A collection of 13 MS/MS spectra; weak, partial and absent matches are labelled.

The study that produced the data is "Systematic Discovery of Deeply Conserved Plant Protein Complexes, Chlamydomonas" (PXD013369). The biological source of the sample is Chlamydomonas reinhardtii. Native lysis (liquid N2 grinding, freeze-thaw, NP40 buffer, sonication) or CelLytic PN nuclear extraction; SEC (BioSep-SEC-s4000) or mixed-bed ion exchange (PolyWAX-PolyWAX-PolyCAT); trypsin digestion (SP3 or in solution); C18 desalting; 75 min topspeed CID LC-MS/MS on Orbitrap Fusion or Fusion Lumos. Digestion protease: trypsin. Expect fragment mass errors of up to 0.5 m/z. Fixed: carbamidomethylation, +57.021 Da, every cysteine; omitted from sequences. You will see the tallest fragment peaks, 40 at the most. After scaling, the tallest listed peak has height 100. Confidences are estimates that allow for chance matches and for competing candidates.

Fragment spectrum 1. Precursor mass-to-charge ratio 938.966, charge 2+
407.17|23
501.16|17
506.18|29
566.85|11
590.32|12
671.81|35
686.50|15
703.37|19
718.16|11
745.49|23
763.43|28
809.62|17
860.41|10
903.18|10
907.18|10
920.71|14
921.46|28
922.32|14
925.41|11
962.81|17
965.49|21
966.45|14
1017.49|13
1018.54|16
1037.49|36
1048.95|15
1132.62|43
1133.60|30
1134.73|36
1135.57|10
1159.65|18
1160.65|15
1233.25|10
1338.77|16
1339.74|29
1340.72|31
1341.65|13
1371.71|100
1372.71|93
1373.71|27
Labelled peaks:
  590.32 y6
  703.37 y7 +L
  1017.49 y11
  1132.62 y12 +D
  566.85 y12^2
  1371.71 y15 +PAA
  809.62 y17^2 +M[+15.9949]V
  407.17 b3 +CVM[+15.9949]
  506.18 b4 +V
  745.49 b7 +PAA
  860.41 b8 +D
  1018.54 b10 +GT
  1340.72 b14-H2O
  686.50 y15^2 or y7-NH3
  1133.60 y12 M+1
  1341.65 b14-H2O M+1
  1372.71 y15 M+1
Assignment: CVM[+15.9949]VPAADGTGVLAGSSIR (fairly confident)

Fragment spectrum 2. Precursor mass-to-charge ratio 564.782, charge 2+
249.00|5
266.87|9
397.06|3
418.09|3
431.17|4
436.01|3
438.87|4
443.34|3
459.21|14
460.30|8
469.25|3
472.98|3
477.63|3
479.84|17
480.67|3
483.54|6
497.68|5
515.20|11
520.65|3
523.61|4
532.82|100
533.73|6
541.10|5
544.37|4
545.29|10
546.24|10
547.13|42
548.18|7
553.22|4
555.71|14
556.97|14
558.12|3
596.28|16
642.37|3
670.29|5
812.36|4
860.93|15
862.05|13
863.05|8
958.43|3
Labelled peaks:
  459.21 y4
  596.28 y5 +H
  958.43 y8 +M[+15.9949]SQ
  479.84 y8^2
  670.29 b6
  812.36 a8
  515.20 b5-H2O or y9^2
  555.71 prec-H2O^2
Assignment: VAM[+15.9949]SQHGLNR (fairly confident)

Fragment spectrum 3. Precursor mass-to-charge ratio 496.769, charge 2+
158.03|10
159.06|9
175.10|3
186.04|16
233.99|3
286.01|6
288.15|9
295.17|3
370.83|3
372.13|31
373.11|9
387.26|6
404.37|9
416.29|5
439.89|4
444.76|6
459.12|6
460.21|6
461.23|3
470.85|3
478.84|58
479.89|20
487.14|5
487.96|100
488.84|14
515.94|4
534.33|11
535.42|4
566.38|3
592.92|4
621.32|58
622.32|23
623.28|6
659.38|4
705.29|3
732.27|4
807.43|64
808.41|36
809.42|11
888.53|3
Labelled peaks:
  175.10 y1 +R
  288.15 y2 +L
  387.26 y3 +V
  534.33 y4 +F
  621.32 y5 +S
  807.43 y6 +W
  404.37 y6^2
  439.89 y7^2 +A
  186.04 b2 +NA
  372.13 b3 +W
  459.12 b4 +S
  705.29 b6 +FV
  158.03 a2 or y1-NH3
  487.96 prec-H2O^2
  159.06 imm(W)
  373.11 b3 M+1
  535.42 y4 M+1
  622.32 y5 M+1
  808.41 y6 M+1
Assignment: NAWSFVLR (confident)

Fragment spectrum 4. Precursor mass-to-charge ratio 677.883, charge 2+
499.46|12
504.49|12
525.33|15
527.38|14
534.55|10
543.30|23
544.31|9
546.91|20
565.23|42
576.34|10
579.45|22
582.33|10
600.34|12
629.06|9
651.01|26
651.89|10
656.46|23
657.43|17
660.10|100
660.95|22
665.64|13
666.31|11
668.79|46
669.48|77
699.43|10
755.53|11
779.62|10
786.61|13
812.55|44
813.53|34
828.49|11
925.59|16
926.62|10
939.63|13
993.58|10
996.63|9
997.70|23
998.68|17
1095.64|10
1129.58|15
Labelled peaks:
  527.38 y5
  656.46 y6 +E
  755.53 y7 +V
  812.55 y8 +G
  925.59 y9 +L
  996.63 y10 +A
  534.55 y11^2 +A
  543.30 b6
  600.34 b7 +G
  699.43 b8 +V
  828.49 b9 +E
  1095.64 b12 +PAV
  525.33 b6-H2O
  582.33 b7-H2O
  668.79 prec-H2O^2
  544.31 b6 M+1
  926.62 y9 M+1
Assignment: SEAAALGVEPAVLK (confident)

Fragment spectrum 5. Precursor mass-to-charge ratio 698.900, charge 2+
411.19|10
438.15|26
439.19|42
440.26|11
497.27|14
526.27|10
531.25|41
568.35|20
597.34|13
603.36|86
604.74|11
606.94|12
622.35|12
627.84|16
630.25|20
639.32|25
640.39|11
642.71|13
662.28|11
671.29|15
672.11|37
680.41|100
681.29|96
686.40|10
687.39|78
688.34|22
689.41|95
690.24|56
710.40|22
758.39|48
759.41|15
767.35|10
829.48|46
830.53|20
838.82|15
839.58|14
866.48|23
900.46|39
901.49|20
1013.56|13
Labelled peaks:
  531.25 y4
  630.25 y5 +V
  687.39 y6 +G
  758.39 y7 +A
  829.48 y8 +A
  900.46 y9 +A
  1013.56 y10 +L
  606.94 y12^2 +AQ
  497.27 b5
  568.35 b6 +A
  639.32 b7 +A
  710.40 b8 +A
  767.35 b9 +G
  866.48 b10 +V
  622.35 b7-NH3
  689.41 prec-H2O^2
  640.39 b7 M+1
  688.34 y6 M+1
  759.41 y7 M+1
  830.53 y8 M+1
  901.49 y9 M+1
Assignment: LAAQLAAAGVDLQR (confident)

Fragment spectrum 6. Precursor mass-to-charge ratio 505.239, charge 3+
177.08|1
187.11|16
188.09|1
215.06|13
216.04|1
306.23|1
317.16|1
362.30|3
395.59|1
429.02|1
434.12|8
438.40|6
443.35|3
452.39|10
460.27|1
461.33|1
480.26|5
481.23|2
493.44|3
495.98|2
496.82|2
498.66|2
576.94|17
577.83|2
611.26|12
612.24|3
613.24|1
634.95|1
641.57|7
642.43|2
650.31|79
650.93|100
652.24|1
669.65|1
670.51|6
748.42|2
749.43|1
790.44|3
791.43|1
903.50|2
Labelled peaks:
  480.26 y4
  611.26 y5 +M
  576.94 y10^2
  650.31 y11^2 +F
  434.12 y11^3
  215.06 b2 +DV
  362.30 b3 +F
  790.44 b7
  903.50 b8 +L
  452.39 b8^2
  641.57 y11-H2O^2
  443.35 b8-H2O^2
  187.11 a2
  481.23 y4 M+1
  612.24 y5 M+1
  791.43 b7 M+1
Assignment: DVFGKQDLMDSMK (fairly confident)

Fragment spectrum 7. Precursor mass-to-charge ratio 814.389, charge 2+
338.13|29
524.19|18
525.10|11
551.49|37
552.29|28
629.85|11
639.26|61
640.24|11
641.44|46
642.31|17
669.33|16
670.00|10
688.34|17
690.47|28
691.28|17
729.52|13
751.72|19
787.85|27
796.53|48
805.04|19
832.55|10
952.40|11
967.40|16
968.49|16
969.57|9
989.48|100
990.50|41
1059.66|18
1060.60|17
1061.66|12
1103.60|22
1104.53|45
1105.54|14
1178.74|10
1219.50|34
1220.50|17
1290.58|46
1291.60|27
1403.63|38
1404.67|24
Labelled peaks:
  989.48 y9
  1104.53 y10 +D
  1219.50 y11 +D
  1290.58 y12 +A
  1403.63 y13 +L
  338.13 b3 +SHL
  524.19 b5 +AD
  639.26 b6 +D
  640.24 b6 M+1
  990.50 y9 M+1
  1105.54 y10 M+1
  1220.50 y11 M+1
  1291.60 y12 M+1
  1404.67 y13 M+1
Assignment: SHLADDPEFAAEVAR (fairly confident)

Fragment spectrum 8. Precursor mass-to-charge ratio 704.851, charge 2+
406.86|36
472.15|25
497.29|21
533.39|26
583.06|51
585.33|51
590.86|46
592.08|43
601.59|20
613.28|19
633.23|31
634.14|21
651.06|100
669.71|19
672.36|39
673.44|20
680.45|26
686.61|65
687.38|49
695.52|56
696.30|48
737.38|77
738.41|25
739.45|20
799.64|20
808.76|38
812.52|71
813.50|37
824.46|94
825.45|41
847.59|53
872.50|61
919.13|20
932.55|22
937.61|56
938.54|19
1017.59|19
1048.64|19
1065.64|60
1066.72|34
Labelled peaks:
  533.39 y5
  680.45 y6 +F
  737.38 y7 +G
  824.46 y8 +S
  937.61 y9 +L
  1065.64 y11 +GA
  583.06 y12^2 +V
  472.15 b5
  585.33 b6 +L
  672.36 b7 +S
  1048.64 b11
  673.44 b7 M+1
  738.41 y7 M+1
  825.45 y8 M+1
  938.54 y9 M+1
  1066.72 y11 M+1
Assignment: DEVGALSGFTADVK (confident)

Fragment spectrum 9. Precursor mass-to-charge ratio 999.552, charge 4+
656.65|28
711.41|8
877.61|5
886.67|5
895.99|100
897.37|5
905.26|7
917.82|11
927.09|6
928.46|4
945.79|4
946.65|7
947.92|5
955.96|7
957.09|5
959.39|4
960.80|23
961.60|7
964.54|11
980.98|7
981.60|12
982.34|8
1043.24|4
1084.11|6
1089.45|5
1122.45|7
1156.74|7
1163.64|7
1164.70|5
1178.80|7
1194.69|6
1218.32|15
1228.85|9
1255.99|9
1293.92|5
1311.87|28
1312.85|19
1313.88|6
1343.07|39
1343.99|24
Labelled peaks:
  886.67 y9
  1311.87 y13
  656.65 y13^2
  960.80 b18^2
  1178.80 b22^2
  1343.07 b25^2 +DNV
  1312.85 y13 M+1
Assignment: NPQNIEALQQAGAMALLRPLLLDNVPSIQQSAALALGR (tentative)

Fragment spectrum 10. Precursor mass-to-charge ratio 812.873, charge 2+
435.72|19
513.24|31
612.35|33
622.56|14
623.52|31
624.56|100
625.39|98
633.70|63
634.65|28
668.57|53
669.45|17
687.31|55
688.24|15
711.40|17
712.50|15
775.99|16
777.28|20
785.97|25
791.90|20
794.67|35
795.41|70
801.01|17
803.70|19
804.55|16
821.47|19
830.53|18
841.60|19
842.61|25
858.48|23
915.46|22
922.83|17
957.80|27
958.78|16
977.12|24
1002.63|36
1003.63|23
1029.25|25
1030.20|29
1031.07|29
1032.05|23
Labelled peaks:
  513.24 y5
  612.35 y6 +V
  711.40 y7 +V
  858.48 y8 +F
  915.46 y9 +G
  1002.63 y10 +S
  1003.63 y10 M+1
Assignment: [-17.0265]-QYSSSSSGFVVSHGGR (fairly confident)

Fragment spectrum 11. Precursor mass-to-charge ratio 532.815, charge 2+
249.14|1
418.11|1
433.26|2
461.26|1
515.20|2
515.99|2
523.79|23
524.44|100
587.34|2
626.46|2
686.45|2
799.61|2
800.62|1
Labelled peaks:
  799.61 y7
  523.79 prec-H2O^2
  800.62 y7 M+1
Assignment: QHLVNLVNK (fairly confident)

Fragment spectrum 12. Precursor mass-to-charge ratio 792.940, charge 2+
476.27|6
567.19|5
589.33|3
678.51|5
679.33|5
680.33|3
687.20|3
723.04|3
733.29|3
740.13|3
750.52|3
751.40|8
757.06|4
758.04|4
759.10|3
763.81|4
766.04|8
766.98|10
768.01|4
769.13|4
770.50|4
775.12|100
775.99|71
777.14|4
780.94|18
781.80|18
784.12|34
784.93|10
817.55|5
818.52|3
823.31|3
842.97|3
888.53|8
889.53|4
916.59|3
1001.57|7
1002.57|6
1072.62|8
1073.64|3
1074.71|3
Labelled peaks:
  476.27 y4
  589.33 y5 +L
  817.55 y7 +DL
  888.53 y8 +A
  1001.57 y9 +L
  1072.62 y10 +A
  567.19 b6-NH3
  751.40 b8-NH3
  784.12 prec-H2O^2
  818.52 y7 M+1
  889.53 y8 M+1
  1073.64 y10 M+1
Assignment: QANAQALADLLTSLR (fairly confident)

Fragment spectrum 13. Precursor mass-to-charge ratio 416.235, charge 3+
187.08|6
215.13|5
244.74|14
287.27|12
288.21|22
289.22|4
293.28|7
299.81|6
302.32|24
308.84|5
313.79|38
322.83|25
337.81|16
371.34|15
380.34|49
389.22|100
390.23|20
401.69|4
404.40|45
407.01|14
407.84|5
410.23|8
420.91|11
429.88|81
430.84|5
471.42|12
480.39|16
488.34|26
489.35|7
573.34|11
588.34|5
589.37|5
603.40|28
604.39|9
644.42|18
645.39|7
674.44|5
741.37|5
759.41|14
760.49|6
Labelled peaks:
  288.21 y2 +LR
  389.22 y3 +T
  488.34 y4 +V
  244.74 y4^2
  603.40 y5 +D
  302.32 y5^2
  674.44 y6 +A
  337.81 y6^2
  573.34 b5
  644.42 b6 +A
  322.83 b6^2
  759.41 b7 +D
  380.34 b7^2
  429.88 b8^2 +V
  480.39 b9^2 +T
  293.28 y5-H2O^2
  313.79 b6-H2O^2
  741.37 b7-H2O
  420.91 b8-H2O^2
  287.27 b5^2 or b2-NH3
  371.34 b7-H2O^2 or y3-H2O
  410.23 prec-H2O^3
  390.23 y3 M+1
  489.35 y4 M+1
  604.39 y5 M+1
  645.39 b6 M+1
  760.49 b7 M+1
Assignment: FRAPTADVTLR (confident)